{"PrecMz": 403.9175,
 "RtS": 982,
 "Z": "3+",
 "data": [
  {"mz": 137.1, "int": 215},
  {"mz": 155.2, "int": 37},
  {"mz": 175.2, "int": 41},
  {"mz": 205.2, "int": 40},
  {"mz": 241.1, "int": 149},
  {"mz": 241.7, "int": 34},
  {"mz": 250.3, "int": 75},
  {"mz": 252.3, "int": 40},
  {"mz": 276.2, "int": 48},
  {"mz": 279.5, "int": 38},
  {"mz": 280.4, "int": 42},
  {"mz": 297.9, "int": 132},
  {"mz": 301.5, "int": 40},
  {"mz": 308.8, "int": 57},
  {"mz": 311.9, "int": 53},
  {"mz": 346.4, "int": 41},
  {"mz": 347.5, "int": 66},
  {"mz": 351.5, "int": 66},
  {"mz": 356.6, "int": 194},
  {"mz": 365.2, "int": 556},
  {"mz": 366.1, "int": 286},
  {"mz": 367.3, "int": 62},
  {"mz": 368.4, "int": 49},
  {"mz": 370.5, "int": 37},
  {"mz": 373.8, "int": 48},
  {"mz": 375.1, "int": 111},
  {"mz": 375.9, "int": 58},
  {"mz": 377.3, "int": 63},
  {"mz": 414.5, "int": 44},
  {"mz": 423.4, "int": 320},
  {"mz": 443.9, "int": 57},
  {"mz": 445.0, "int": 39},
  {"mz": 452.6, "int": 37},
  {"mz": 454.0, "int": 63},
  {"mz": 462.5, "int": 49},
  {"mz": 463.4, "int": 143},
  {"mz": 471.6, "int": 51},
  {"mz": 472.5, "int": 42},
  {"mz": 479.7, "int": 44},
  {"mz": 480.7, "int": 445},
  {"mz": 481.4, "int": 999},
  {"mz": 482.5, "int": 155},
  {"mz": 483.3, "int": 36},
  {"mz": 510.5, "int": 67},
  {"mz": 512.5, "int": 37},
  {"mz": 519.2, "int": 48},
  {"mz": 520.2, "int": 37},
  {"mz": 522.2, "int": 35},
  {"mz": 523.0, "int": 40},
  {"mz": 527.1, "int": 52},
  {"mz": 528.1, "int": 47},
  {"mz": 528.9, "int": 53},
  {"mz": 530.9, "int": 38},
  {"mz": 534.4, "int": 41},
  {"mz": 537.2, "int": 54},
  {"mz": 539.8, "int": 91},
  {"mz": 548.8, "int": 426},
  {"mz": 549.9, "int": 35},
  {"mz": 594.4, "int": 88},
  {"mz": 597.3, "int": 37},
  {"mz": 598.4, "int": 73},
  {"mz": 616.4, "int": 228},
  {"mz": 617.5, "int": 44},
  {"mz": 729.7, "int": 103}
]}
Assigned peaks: 155.2 is y1, 481.4 is y4, 594.4 is y5, 297.9 is y5^2, 423.4 is y7^2, 480.7 is y8^2, 548.8 is y9^2, 250.3 is b2, 616.4 is b5, 308.8 is b5^2, 137.1 is y1-H2O, 365.2 is b3 or b6^2, 463.4 is y4-H2O or b4-NH3, 482.5 is y4 M+1, 617.5 is b5 M+1
Peptide call: IK[Label:13C(6)15N(2)]DDK[Label:13C(6)15N(2)]LPTQK[Label:13C(6)15N(2)]
Reliability: 99%
Modified residues: a heavy SILAC label on K2, a heavy SILAC label on K5 and a heavy SILAC label on K10
Precursor mass error: +9.6 ppm
Matched intensity: 57%
Backbone bonds with an ion: 6 of 9
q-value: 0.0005
Protein: Telomere-associated protein RIF1 (Rif1, Q6PR54)
Location: 1443-1452
Measured neutral mass: 1208.731 Da
Stretches of unproven order: D4-K5, P7-Q9

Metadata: Sample species: Mus musculus. The sample: material: embryonic stem cells; silac mix: empty vector IP (light) vs Tet1 FLAG IP (heavy). The digesting enzyme was trypsin. Instrument used: LTQ Orbitrap Velos. Fragmentation used: CID. Fragments were measured at unit resolution, so match them within 0.5 m/z.